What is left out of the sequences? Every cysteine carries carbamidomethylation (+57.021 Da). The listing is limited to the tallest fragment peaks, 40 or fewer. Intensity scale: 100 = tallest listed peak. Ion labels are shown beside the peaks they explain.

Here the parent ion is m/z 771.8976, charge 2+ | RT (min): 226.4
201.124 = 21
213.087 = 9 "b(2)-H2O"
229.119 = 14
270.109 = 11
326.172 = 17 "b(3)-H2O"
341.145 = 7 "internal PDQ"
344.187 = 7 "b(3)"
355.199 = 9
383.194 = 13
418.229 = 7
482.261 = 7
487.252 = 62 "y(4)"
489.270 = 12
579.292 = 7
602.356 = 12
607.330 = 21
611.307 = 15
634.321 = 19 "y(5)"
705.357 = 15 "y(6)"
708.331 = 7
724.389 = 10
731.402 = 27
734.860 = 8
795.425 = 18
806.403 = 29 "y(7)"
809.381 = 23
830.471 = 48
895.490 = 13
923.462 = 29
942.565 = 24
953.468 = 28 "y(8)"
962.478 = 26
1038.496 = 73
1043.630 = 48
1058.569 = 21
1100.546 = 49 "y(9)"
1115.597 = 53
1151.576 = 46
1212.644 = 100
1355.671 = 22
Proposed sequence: ETLVFFTAFPDQK (confidence 99%)
PTMs: none; Elemental formula: C74H107N15O21; Calculated monoisotopic mass: 1541.7766 Da; Matched intensity: 24%; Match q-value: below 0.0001; Precursor neutral mass: 1541.781 Da; Stretches of unproven order: E1-L3, P10-K13
Apparently also in the isolation window: DIVPGDIVEIAVGDK/2 at m/z 770.42, with b(2) at 229.119, y(4) at 418.229, b(5) at 482.261, y(5) at 489.270, y(6) at 602.356, y(10) at 1058.569, y(11) at 1115.597, y(12) at 1212.644

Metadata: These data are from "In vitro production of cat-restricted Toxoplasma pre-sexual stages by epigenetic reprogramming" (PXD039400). Organisms in this study: Homo sapiens and Toxoplasma gondii RH. Recorded for this sample: strain: RH AP2XII-1 mAID / AP2XI-2 mAID; material: infected human foreskin fibroblast cells; genotype: AP2XII-1 and AP2XI-2 conditional double knockdown (auxin-inducible degron); treatment: indole-3-acetic acid (AP2 depletion); time: 48 h; medium: DMEM with 10% fetal bovine serum. Digest: trypsin. Analysis was carried out on Q Exactive HF.